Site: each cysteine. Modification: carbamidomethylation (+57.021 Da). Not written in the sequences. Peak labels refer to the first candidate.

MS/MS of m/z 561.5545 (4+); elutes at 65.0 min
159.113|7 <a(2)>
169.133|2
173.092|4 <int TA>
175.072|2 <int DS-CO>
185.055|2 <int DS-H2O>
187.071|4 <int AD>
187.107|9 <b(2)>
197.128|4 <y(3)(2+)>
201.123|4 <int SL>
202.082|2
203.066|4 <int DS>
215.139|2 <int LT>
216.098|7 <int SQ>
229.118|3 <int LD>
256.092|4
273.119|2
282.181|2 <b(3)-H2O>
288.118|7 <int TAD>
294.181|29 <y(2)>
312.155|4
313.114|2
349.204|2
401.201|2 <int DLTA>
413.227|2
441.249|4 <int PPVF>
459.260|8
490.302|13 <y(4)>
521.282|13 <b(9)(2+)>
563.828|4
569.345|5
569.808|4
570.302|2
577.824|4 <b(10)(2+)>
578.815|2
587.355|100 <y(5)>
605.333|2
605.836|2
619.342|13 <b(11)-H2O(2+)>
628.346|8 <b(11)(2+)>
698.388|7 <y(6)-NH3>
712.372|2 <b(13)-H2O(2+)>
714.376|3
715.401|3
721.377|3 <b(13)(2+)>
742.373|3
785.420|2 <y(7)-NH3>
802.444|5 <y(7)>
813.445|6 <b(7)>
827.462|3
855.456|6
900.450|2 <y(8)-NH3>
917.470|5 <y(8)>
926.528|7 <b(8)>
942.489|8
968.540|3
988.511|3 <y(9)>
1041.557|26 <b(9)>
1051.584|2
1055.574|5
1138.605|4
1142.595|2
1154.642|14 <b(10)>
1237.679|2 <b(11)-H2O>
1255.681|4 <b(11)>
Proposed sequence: VSLERLDLDLTADSQPPVFK (0.99)
Molecular formula: C100H163N25O33
Calculated monoisotopic mass: 2242.1845 Da
Precursor mass error: +2.0 ppm
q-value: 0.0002
Protein: Transcription intermediary factor 1-beta (TRIM28, Q13263)
Protein's organism: Homo sapiens
Residues the ladder does not order: V1-S2, L3-D7, S14-Q15, F19-K20

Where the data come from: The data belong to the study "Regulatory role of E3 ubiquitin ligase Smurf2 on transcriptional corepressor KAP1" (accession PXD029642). The sample was taken from Homo sapiens. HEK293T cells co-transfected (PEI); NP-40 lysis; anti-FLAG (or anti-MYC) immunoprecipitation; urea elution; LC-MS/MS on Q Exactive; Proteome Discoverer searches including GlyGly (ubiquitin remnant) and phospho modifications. Conditions of this sample: strain: HEK293T; material: cells; genotype: FLAG-KAP1 overexpression. The proteins underwent trypsin digestion. Measured on Q Exactive (HCD).